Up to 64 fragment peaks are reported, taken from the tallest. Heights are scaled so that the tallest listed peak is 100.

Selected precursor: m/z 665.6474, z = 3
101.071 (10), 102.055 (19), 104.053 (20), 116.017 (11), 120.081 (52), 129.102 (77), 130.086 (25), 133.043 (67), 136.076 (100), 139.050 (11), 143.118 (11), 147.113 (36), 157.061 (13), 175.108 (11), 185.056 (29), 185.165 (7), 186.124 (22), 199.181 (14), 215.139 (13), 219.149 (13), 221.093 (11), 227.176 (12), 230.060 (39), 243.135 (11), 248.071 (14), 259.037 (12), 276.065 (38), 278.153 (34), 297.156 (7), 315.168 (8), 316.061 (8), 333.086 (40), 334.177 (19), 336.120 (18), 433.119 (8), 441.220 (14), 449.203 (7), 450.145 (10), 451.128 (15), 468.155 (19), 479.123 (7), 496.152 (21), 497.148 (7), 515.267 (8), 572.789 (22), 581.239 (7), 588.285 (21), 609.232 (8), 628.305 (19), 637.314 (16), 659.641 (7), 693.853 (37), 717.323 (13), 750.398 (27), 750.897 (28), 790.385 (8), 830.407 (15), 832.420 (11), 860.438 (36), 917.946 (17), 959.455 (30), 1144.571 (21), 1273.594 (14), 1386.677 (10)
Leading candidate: C(+57.02)DGYILEGKELEFYMK
Probability correct: 0.99
Error: +1.9 ppm
Bond coverage: 14 of 15
Protein: 40S ribosomal protein S8 (AXG93_4343s1180, A0A176VVF4)
Residues: 190-205
Species: Marchantia polymorpha
Interpreted peaks:
101.071 10 unassigned
102.055 19 immonium E
104.053 20 immonium M
116.017 11 unassigned
120.081 52 immonium F
129.102 77 y1-18
130.086 25 y1-17
133.043 67 a1
136.076 100 immonium Y
139.050 11 unassigned
143.118 11 unassigned
147.113 36 y1
157.061 13 unassigned
175.108 11 unassigned
185.056 29 unassigned
185.165 7 unassigned
186.124 22 int GK
199.181 14 int IL-28
215.139 13 int LE-28
219.149 13 unassigned
221.093 11 int GY
227.176 12 int IL
230.060 39 unassigned
243.135 11 int LE
248.071 14 a2
259.037 12 unassigned
276.065 38 b2
278.153 34 y2
297.156 7 int EGK-18
315.168 8 int EGK
316.061 8 unassigned
333.086 40 b3
334.177 19 int GYI
336.120 18 int DGY
433.119 8 unassigned
441.220 14 y3
449.203 7 int DGYI
450.145 10 unassigned
451.128 15 unassigned
468.155 19 a4
479.123 7 unassigned
496.152 21 b4
497.148 7 unassigned
515.267 8 unassigned
572.789 22 y9^2
581.239 7 a5
588.285 21 y4
609.232 8 b5
628.305 19 y10-18^2
637.314 16 y10^2
659.641 7 precursor-18^3
693.853 37 y11^2
717.323 13 y5
750.398 27 y12^2
750.897 28 y12^2 M+1
790.385 8 unassigned
830.407 15 y6
832.420 11 unassigned
860.438 36 y14^2
917.946 17 y15^2
959.455 30 y7
1144.571 21 y9
1273.594 14 unassigned
1386.677 10 unassigned

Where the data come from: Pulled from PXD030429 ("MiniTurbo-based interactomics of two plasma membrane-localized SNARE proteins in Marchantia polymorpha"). Derived from Marchantia polymorpha. Cleaved with trypsin. Which instrument and fragmentation? Q Exactive and HCD.